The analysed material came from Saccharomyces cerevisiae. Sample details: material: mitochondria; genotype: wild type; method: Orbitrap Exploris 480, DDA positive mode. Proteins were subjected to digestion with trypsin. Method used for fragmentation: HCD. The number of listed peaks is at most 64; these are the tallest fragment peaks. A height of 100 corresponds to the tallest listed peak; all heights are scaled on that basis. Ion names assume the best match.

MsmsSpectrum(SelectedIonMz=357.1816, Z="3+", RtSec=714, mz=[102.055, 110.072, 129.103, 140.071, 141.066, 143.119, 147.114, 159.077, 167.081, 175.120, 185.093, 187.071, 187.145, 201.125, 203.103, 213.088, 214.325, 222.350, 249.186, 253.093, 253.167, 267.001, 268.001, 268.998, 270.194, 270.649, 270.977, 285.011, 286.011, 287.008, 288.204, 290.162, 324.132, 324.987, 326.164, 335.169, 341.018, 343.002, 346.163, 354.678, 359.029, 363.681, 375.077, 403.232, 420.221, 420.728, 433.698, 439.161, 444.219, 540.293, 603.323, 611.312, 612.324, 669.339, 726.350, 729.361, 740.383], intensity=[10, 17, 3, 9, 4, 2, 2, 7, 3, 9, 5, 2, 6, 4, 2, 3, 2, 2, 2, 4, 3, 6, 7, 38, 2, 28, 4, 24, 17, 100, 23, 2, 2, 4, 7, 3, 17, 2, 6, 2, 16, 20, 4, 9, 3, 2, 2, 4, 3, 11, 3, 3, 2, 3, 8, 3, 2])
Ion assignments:
y4(2+): 270.649
y2: 288.204
y6(2+): 363.681
H immonium: 110.072
y4: 540.293
a1: 102.055
y1: 175.120
y3: 403.232
y6: 726.350
y5-H2O(2+): 326.164
internal-GEHD: 439.161
y5: 669.339
y7(2+): 420.221
b2-H2O: 213.088
y5(2+): 335.169
internal-GEH: 324.132
y6-H2O(2+): 354.678
a2: 203.103
y2-H2O: 270.194
Candidate sequences:
- ETIGEHDLR: firm, 99%
Mods: none
Theoretical neutral mass: 1068.5200 Da
Mass error: +2.8 ppm
Explained intensity: 34%
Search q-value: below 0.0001
Species: Saccharomyces cerevisiae
Precursor neutral mass: 1068.523 Da
Order taken from the database: E1-T2